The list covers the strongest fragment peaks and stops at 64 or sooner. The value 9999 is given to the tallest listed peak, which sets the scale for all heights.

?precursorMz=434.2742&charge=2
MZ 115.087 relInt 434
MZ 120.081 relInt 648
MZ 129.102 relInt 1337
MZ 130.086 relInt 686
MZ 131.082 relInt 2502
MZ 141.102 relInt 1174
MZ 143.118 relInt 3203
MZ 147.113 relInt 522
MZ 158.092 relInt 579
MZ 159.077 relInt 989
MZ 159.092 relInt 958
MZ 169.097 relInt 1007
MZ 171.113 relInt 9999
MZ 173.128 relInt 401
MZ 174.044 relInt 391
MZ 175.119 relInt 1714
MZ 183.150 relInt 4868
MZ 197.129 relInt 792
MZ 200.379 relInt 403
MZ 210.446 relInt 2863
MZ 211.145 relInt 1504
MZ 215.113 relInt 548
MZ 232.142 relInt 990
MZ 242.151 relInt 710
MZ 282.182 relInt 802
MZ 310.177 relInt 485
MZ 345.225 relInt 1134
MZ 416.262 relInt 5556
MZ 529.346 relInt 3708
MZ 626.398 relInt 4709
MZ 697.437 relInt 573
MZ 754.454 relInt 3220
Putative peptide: LGAPLALGR
Certainty: 0.99
Molecular formula: C39H70N12O10
Monoisotopic mass: 866.5338 Da
Precursor error: +0.1 ppm
Share of listed intensity explained: 77%
Bonds covered: 8 of 8
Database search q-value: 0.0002
Source protein: Outer membrane protein assembly factor BamB (bamB, Q0K965)
Position in protein: 325-333
Neutral mass: 866.534 Da
Ions assigned: AP-CO internal at 141.102; a_2 at 143.118; y_1-NH3 at 158.092; AP internal at 169.097; b_2 at 171.113; y_1 at 175.119; PL-CO internal at 183.150; PL internal at 211.145; y_2-NH3 at 215.113; y_2 at 232.142; b_3 at 242.151; APL internal at 282.182; y_3 at 345.225; y_4 at 416.262; y_5 at 529.346; y_6 at 626.398; y_7 at 697.437; y_8 at 754.454

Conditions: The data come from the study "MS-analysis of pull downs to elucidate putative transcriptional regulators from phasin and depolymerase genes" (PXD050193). The sample analysed here came from Cupriavidus necator H16. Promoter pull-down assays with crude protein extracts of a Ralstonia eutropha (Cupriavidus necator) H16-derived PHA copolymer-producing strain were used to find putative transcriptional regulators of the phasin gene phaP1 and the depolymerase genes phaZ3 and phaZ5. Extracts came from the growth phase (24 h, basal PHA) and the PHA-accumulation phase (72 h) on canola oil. Conditions of this sample: strain: Re2058/pCB113 (derived from H16); material: promoter pull-down eluate from crude protein extract; medium: mineral salts medium with canola oil and urea; treatment: promoter DNA pull-down. The enzyme used for digestion was trypsin. Instrument for these spectra: Q Exactive HF. The software merged each recognised isotope cluster into one peak at charge 1.